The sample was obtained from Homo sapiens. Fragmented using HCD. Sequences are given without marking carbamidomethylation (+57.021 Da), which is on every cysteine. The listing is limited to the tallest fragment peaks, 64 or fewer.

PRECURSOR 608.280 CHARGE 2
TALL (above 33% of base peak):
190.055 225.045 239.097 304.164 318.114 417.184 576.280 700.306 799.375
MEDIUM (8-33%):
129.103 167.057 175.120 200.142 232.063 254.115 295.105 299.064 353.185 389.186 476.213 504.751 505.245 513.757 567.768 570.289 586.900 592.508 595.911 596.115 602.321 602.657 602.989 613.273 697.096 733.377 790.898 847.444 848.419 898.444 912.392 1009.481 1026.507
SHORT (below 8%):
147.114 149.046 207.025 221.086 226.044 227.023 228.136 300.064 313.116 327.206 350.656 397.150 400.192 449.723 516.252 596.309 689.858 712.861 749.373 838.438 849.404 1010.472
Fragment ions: [(175.120, "y1"), (190.055, "b1"), (200.142, "QV-CO internal"), (228.136, "QV internal"), (254.115, "b2-CH4SO"), (304.164, "y2"), (318.114, "b2"), (327.206, "QVV internal"), (350.656, "y6++"), (353.185, "b3-CH4SO"), (389.186, "a3"), (397.150, "SHGD internal"), (400.192, "y7++"), (417.184, "b3"), (449.723, "y8++"), (476.213, "y4"), (504.751, "y9-H2O++"), (505.245, "y9-NH3++"), (513.757, "y9++"), (516.252, "b4"), (576.280, "precursor-CH4SO++"), (613.273, "y5"), (700.306, "y6"), (799.375, "y7"), (898.444, "y8"), (912.392, "b8"), (1009.481, "y9-NH3"), (1026.507, "y9")]
Interpretation: [Acetyl]-M[Oxidation]QVVSHGDER, probability 99%
Modifications: acetylation on the N-terminus and oxidation on M1
Matched intensity: 61%
Backbone bonds with an ion: 8 of 9
Source protein: Chondroitin sulfate glucuronyltransferase (CHPF2, Q9P2E5)
Location: 146-155
Species: Homo sapiens